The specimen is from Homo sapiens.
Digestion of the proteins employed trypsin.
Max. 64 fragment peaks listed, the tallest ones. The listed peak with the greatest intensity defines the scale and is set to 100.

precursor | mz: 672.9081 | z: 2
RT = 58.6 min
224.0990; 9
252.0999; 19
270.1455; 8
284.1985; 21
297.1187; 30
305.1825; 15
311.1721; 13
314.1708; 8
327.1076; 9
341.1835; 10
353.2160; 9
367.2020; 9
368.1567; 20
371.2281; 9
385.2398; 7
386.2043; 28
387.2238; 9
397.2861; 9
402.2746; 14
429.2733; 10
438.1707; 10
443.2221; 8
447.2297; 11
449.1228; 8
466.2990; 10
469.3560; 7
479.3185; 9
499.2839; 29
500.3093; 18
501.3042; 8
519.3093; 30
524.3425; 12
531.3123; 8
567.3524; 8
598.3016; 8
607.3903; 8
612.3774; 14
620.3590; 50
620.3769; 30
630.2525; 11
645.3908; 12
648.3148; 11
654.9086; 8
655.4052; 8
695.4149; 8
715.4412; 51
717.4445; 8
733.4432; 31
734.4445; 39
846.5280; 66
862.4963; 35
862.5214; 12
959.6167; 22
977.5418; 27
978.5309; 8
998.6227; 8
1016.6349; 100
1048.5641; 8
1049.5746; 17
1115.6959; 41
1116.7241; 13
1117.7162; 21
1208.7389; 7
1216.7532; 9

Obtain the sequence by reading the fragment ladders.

The precursor's neutral mass is 1343.802 Da, given m/z 672.9081 and charge 2+.

Here is the y series, read from the C-terminus and starting from water plus a proton (19.018):
y ion 305.1825: +286.1647 = unidentified residues
y ion 519.3093: +214.1268 = possibly L/I + T
y ion 620.3590: +101.0497 = T
y ion 733.4432: +113.0842 = L/I
y ion 846.5280: +113.0848 = L/I
y ion 959.6167: +113.0887 = L/I
y ion 1016.6349: +57.0182 = G
y ion 1115.6959: +99.0610 = V
y ion 1216.7532: +101.0573 = T
Step from the final y ion to the whole peptide (MH+): 128.06 = A with the terminal +57.02

With a proton (1.007) as the starting point, the b ladder from the N-terminus reads:
b ion 386.2043: +385.1970 = unidentified residues
b ion 499.2839: +113.0796 = L/I
b ion 612.3774: +113.0935 = L/I

Sequence with mass gaps: [+57.0215]-ATVGLLLT[214.1268 Da][286.1647 Da]. L = Leu or Ile.

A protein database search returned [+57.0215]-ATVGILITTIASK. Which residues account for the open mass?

The gap of 214.1268 is TI, calculated 214.132.
The gap of 286.1647 is ASK, calculated 286.164.
The whole peptide comes to 1343.802 Da, against 1343.802 measured.

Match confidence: strong
Identified fragments: 305.1825 y3; 519.3093 y5; 620.3590 y6; 733.4432 y7; 846.5280 y8; 959.6167 y9; 1016.6349 y10; 1115.6959 y11; 1216.7532 y12; 386.2043 b4; 499.2839 b5; 612.3774 b6; 501.3042 y5-H2O; 715.4412 y7-H2O; 998.6227 y10-H2O; 500.3093 y10-NH3^2+; 311.1721 b3-H2O; 284.1985 GIL internal; 371.2281 TVGI internal; 387.2238 TTIA internal; 429.2733 LITT internal